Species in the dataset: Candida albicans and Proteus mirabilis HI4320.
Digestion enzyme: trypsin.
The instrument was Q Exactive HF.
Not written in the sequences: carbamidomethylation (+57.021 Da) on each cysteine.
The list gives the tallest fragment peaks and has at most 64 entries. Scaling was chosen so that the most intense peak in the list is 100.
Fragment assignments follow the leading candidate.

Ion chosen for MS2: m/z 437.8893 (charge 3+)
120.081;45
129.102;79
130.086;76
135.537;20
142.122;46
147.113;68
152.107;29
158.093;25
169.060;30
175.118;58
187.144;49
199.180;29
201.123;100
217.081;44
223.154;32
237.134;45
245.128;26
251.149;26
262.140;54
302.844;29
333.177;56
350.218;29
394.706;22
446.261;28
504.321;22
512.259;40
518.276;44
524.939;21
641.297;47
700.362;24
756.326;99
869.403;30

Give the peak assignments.
y1-NH3 158.093
y1 175.118
a2 187.144
y4 512.259
y5 641.297
y6 756.326
y7 869.403

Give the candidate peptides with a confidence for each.
- LTDLLDEAHER [very likely]

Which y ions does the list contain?
y1, y4, y5, y6 and y7.

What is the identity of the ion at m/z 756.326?
m/z 756.326 is y6: the last 6 residues (DEAHER), charge 1+.

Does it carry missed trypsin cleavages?
Zero.

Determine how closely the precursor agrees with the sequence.
Calc. m/z 437.8895, error -0.4 ppm.